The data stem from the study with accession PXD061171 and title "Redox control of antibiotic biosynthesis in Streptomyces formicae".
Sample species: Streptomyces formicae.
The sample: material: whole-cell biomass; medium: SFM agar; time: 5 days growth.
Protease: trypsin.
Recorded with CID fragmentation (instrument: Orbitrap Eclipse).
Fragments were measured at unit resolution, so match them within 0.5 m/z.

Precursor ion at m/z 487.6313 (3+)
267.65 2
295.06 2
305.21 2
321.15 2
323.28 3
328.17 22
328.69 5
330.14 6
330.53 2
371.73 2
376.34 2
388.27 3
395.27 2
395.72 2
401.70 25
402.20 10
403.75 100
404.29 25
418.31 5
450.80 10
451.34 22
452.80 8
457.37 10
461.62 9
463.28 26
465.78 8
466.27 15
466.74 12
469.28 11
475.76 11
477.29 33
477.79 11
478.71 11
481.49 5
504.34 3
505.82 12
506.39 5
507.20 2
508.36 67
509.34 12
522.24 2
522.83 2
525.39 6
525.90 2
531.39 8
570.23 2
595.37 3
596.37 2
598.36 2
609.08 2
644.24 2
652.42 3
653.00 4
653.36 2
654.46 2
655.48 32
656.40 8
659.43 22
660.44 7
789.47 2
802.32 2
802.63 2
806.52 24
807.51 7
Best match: [TMTpro]-LIQM[Oxidation]FGK[TMTpro] [0.99]
Monoisotopic mass: 1459.8718 Da | Intensity explained: 59% | Bonds covered: 6 of 6 | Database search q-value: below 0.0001 | Measured neutral mass: 1459.872 Da
Peak identities: 403.75 b(4)^2, 508.36 y(2), 477.29 b(5)^2, 655.48 y(3), 401.70 y(4)^2, 806.52 b(4), 451.34 y(1), 659.43 b(3), 505.82 b(6)^2, 509.34 y(2)+i, 531.39 b(2), 656.40 y(3)+i, 465.78 y(5)^2, 660.44 b(3)+i, 807.51 b(4)+i, 418.31 b(1), 522.24 y(6)^2